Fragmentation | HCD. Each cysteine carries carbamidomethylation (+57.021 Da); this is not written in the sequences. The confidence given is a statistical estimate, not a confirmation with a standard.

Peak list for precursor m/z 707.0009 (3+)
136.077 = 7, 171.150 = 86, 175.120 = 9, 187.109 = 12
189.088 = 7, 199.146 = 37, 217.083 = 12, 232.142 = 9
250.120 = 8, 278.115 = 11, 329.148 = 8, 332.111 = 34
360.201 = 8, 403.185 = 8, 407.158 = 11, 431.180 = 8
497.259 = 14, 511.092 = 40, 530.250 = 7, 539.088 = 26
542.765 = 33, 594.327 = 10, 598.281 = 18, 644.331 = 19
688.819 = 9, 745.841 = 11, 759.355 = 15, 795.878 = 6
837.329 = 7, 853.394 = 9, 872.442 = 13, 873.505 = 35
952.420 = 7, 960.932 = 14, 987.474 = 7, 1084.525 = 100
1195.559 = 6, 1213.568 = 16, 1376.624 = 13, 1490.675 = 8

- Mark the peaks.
  y9 1084.53
a2 171.15
b2 199.15
internal-SED 332.11
y9++ 542.77
y5 644.33
y10-H2O++ 598.28
y10 1213.57
y6 759.36
y4 497.26
y16++ 960.93
y7 872.44
y11 1376.62
internal-SE 217.08
internal-VS 187.11
y12++ 745.84
internal-NYE 407.16
internal-NY 278.12
y11++ 688.82
y1 175.12
y2 232.14
internal-NY-CO 250.12
y3 360.20
internal-DVN 329.15
internal-VSED 431.18
y12 1490.68
internal-SE-CO 189.09
y16-NH3++ 952.42
b5 530.25
Imm-Y 136.08
y8 987.47
y10-H2O 1195.56

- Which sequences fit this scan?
  1) VVSEDVNYEPDLDFHQGR, 99%

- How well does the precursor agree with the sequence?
  Using the theoretical m/z of 706.9957, one obtains an error of +7.3 ppm.

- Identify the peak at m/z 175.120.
  Ion y1 is the peak at m/z 175.120: the last residue (R), charge 1+.

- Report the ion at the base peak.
  m/z 1084.525 is y9: the last 9 residues (PDLDFHQGR), charge 1+.

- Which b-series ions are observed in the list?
  b2 and b5.